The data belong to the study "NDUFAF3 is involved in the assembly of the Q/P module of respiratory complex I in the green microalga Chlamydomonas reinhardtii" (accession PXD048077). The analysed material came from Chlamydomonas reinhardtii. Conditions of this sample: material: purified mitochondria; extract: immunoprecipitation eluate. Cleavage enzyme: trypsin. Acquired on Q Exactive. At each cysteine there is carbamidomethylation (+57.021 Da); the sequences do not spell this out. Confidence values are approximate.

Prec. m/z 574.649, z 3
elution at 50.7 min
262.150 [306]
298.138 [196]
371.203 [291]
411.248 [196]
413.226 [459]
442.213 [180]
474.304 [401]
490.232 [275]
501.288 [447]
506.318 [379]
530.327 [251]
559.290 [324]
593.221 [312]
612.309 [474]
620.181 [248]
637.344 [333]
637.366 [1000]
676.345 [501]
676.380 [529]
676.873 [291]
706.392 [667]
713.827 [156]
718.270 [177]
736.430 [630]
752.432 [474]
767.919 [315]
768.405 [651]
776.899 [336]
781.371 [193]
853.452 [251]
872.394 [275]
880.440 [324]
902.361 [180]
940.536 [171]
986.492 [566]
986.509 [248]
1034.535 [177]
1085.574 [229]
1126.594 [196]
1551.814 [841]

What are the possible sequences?
  AVEAPKGEFGVYLVSR | 0.99

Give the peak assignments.
y2 at 262.150, int EAP at 298.138, y4 at 474.304, int PKGEF at 559.290, y5 at 637.366, y12++ at 676.380, y6 at 736.430, y8 at 940.536, b10 at 986.492, b11 at 1085.574, y10 at 1126.594, y14 at 1551.814